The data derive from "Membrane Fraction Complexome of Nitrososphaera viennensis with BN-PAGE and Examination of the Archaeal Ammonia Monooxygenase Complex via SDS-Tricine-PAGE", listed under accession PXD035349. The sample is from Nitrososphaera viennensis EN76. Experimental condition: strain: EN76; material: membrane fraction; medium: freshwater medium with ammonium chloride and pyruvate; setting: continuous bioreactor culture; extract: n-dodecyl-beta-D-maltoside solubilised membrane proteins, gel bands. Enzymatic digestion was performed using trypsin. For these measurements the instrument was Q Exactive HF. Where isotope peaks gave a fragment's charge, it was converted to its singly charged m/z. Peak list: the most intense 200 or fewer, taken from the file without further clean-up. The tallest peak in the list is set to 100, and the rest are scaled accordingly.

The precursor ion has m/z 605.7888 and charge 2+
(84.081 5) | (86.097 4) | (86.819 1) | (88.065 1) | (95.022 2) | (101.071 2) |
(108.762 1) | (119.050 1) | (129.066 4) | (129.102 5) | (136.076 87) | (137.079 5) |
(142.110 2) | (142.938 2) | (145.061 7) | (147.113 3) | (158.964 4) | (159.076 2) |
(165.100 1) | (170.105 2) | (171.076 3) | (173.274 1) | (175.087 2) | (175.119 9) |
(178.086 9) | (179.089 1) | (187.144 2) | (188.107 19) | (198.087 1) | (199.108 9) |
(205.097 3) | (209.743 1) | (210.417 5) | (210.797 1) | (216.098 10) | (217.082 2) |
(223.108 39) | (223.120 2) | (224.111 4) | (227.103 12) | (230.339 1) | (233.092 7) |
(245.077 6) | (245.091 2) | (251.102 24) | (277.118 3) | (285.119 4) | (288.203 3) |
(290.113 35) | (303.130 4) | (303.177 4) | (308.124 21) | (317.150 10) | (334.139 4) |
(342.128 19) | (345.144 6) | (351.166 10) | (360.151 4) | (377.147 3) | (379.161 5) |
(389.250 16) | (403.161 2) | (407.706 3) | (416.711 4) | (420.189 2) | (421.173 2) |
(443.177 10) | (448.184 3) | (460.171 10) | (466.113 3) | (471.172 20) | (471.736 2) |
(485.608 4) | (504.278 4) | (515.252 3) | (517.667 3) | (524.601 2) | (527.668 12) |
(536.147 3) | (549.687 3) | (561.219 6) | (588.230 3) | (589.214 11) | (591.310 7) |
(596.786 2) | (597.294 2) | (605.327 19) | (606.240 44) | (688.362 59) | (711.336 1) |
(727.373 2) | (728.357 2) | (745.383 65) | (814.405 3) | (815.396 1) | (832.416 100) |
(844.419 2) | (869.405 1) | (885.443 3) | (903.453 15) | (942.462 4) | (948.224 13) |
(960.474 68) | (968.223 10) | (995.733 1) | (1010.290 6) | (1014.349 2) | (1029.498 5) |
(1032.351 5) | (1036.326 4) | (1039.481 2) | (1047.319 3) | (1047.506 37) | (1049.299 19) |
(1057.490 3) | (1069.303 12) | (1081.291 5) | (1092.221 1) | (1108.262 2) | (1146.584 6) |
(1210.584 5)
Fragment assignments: 175.119 y1, 288.203 y2, 389.250 y3, 504.278 y4, 591.310 y5, 688.362 y6, 745.383 y7, 832.416 y8, 416.711 y8++, 903.453 y9, 960.474 y10, 1047.506 y11, 251.102 b2, 308.124 b3, 379.161 b4, 727.373 y7-H2O, 728.357 y7-NH3, 814.405 y8-H2O, 815.396 y8-NH3, 407.706 y8-H2O++, 885.443 y9-H2O, 942.462 y10-H2O, 471.736 y10-H2O++, 1029.498 y11-H2O, 515.252 y11-H2O++, 233.092 b2-H2O, 290.113 b3-H2O, 448.184 b5-H2O, 223.108 a2, 351.166 a4, 596.786 p-H2O++, 101.071 int GA-CO, 129.066 int GA, 145.061 int SG, 159.076 int AS, 198.087 int SGA-H2O, 216.098 int SGA, 217.082 int DT, 303.130 int SGAS, 86.097 immonium L/I, 136.076 immonium Y, 137.079 immonium Y isotope, 224.111 a2 isotope, 597.294 p-H2O++ isotope
Peptide: YSGASGPSDTLR
Confidence: very high, 99%
Modifications: none
Molecular formula: C50H79N15O20
Calculated monoisotopic mass: 1209.5626 Da
Explained intensity: 62%
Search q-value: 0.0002
Source protein: ABC uptake transporter, substrate-binding protein (NVIE_028050, A0A060HUG7)
Protein positions: 32-43
Order not shown by the fragments: none